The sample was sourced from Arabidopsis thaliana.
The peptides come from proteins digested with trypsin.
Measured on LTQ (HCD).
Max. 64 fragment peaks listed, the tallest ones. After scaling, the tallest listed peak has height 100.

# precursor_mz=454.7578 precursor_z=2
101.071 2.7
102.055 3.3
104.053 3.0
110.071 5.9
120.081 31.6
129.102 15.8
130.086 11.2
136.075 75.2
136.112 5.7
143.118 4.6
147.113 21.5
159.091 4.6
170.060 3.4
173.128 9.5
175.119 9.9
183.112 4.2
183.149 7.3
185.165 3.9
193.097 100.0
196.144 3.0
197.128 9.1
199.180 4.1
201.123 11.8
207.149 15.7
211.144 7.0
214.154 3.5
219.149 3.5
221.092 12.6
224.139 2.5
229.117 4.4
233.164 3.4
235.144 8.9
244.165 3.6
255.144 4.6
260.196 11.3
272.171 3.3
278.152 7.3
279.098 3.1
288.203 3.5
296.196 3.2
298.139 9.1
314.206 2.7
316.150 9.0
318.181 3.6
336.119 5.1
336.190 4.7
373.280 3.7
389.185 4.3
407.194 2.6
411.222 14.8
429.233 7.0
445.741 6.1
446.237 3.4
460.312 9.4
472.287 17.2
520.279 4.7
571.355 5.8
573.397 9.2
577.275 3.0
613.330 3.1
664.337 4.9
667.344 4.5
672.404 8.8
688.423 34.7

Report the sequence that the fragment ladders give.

A neutral mass of 907.501 Da follows from the precursor at m/z 454.7578 with charge 2+.

For the y series, read from the C-terminus and start from water plus a proton (19.018):
y1 147.113: +128.095 = K
y2 260.196: +113.083 = L/I
y3 373.280: +113.084 = L/I
y4 460.312: +87.032 = S
y5 573.397: +113.085 = L/I
y6 688.423: +115.026 = D
From: last y ion; to: whole peptide (MH+); difference: 220.09 = a gap consistent with G + Y

We read the b series from the N-terminus, starting from a proton (1.007):
b2 221.092: +220.085 = a gap consistent with G + Y
b3 336.119: +115.027 = D

The steps fix [220.085 Da]DLSLLK, where a mass stands for residues that they leave open. Mass does not tell L from I, so L stands for either.

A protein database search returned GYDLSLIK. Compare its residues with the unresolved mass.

- GY: calculated 220.085, observed 220.085
Total: 907.501 Da calculated, 907.501 Da from the precursor.

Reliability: 0.99
Interpreted peaks:
m/z 129.102: y(1)-H2O
m/z 130.086: y(1)-NH3
m/z 136.075: imm(Y)
m/z 147.113: y(1)
m/z 173.128: internal LS-CO
m/z 183.112: internal LS-H2O
m/z 193.097: a(2)
m/z 201.123: internal LS
m/z 221.092: b(2)
m/z 229.117: internal DL
m/z 260.196: y(2)
m/z 279.098: internal YD
m/z 296.196: internal LSL-H2O
m/z 298.139: internal DLS-H2O
m/z 314.206: internal LSL
m/z 316.150: internal DLS
m/z 336.119: b(3)
m/z 373.280: y(3)
m/z 429.233: internal DLSL
m/z 460.312: y(4)
m/z 573.397: y(5)
m/z 688.423: y(6)